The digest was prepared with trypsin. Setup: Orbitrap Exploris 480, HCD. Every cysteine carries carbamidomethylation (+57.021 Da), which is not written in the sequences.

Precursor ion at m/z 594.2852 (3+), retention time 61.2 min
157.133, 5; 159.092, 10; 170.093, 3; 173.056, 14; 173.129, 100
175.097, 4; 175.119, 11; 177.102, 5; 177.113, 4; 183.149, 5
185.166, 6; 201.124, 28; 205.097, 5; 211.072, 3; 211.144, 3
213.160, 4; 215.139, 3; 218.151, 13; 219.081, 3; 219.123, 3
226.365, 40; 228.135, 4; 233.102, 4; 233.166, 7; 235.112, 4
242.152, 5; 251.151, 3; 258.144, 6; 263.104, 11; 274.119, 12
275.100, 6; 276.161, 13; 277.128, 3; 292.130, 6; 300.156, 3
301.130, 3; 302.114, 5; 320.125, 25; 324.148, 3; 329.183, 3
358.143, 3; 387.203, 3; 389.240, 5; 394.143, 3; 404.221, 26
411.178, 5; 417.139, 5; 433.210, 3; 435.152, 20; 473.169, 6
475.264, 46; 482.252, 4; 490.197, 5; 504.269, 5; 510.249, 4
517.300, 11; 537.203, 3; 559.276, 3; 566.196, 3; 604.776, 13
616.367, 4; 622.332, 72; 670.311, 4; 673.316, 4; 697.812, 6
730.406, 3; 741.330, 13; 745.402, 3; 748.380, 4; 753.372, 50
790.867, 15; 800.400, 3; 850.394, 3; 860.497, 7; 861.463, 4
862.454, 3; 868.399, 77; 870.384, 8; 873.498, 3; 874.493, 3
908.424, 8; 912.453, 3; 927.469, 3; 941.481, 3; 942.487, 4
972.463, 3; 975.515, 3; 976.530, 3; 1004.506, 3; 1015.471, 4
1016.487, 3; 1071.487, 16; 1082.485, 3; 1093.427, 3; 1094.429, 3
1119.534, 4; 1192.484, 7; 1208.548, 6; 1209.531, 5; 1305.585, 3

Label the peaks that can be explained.
y3 +IEK 389.240 | y4 +D 504.269 | y7 +CMI 908.424 | y8 +Y 1071.487 | y9 +H 1208.548 | y9^2 604.776 | y10^2 +W 697.812 | y11^2 +S 741.330 | y12^2 +V 790.867 | b2 +SL 201.124 | y2-18 258.144 | a2 173.129 | int. SWH 411.178 | int. VSWH 510.249 | immonium W 159.092

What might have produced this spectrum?
SLVSWHYCMIDIEK - firm
Another precursor seems to contribute: DGFDMFAQTR, 2+, precursor 594.26. Ions: b2 173.056 | y1 175.119 | b3 320.125 | b4 435.152 | y4 475.264 | b5 566.196 | y5 622.332 | y6 753.372 | y7 868.399 | y8 1015.471